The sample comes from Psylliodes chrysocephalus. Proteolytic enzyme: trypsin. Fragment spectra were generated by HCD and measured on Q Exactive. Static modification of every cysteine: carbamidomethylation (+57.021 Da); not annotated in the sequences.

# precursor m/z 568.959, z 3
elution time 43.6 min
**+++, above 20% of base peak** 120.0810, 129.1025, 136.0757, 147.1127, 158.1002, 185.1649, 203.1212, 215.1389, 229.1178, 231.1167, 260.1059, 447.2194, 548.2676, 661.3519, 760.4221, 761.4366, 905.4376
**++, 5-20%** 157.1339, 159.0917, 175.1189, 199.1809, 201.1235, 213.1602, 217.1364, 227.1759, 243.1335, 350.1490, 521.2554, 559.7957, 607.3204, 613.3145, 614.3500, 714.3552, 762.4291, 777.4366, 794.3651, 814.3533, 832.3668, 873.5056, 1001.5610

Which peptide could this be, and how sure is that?
LDSDSSVGAIVITGNEK - 0.99

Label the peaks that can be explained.
129.1025 y(1)-H2O | 147.1127 y(1) | 201.1235 a(2) | 229.1178 b(2) | 447.2194 y(4) | 548.2676 y(5) | 661.3519 y(6) | 760.4221 y(7) | 814.3533 b(9)-H2O | 832.3668 b(9) | 873.5056 y(8) | 1001.5610 y(10)

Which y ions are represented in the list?
y1, y4, y5, y6, y7, y8 and y10.